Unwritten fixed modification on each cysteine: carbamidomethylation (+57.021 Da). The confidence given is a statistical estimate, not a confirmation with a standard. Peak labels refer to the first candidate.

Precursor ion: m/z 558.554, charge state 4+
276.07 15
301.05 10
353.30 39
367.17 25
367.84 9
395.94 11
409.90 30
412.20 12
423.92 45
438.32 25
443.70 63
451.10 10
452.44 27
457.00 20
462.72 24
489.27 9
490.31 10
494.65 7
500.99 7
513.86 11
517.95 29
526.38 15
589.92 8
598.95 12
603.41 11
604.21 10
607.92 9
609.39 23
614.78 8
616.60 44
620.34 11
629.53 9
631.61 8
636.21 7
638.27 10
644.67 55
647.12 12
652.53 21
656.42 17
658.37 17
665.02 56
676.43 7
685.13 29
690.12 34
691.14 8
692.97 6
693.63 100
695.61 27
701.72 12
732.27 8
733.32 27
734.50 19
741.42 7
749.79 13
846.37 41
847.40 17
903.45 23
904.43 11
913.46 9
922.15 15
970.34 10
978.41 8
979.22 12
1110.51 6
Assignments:
y(2)+ +KE	276.07
y(4)+ +TI	490.31
y(6)+ +QN	732.27
y(11)++	616.60
y(12)++ +P	665.02
y(12)+++	443.70
y(14)++ +IG	749.79
y(17)+++ +RYL	644.67
y(18)+++ +H	690.12
b(2)+ +YH	301.05
b(4)+ +RY	620.34
b(5)+ +L	733.32
b(6)+ +I	846.37
b(6)++	423.92
b(7)+ +G	903.45
b(7)++	452.44
b(16)++	922.15
b(17)++ +I	978.41
b(18)+++ +K	695.61
y(13)++ or b(12)++	693.63
b(6)+ isotope	847.40
b(7)+ isotope	904.43
Best candidate: YHRYLIGPNGSKLQNTIKE
Reliability: secure, 99%
Chemical formula: C100H159N29O29
Calculated mass: 2230.1859 Da
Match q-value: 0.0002
Source protein: Vigilin 1 (vgl1, O59810)
Protein positions: 978-996
Organism: Schizosaccharomyces pombe
Measured neutral mass: 2230.187 Da

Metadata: Biological source: Schizosaccharomyces pombe OY26. Experimental condition: strain: oy26; material: whole cell lysate; extract: in-gel digest with GluC. Proteolysis: Glu-C. The peptide ions were fragmented by CID; the mass spectrometer was LTQ Orbitrap Elite. Fragments were measured at unit resolution, so match them within 0.5 m/z.